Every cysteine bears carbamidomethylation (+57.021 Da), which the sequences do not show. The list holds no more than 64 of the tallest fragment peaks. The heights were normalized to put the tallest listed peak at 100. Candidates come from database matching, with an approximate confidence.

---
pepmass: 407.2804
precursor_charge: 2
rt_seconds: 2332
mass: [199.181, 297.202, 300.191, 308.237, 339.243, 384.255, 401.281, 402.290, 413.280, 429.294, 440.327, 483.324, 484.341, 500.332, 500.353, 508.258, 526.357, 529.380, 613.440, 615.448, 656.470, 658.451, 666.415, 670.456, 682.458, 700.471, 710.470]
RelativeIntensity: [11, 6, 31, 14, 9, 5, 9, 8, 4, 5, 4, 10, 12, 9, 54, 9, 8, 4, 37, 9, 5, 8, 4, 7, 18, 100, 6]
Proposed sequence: ISIVLLR [99%]
Chemical formula: C38H72N10O9
Bond coverage: 5 of 6
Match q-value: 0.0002
From protein: Chemotaxis motB protein (CCNA_01644, A0A0H3C8L1)
Residues: 283-289
Order not shown by the fragments: L6-R7
Peak annotations:
y3 401.281
y4 500.353
y5 613.440
y6 700.471
b4 413.280
b5 526.357
y3-NH3 384.255
y4-NH3 483.324
y6-H2O 682.458
int SIV 300.191

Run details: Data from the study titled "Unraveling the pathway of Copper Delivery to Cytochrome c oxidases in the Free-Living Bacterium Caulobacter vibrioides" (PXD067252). The sample was sourced from Caulobacter vibrioides NA1000. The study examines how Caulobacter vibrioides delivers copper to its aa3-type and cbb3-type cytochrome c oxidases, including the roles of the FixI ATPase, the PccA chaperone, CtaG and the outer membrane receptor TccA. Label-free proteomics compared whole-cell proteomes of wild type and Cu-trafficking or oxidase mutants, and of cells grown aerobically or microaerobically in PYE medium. Protease for the digest: trypsin. Instrument of acquisition: timsTOF Pro.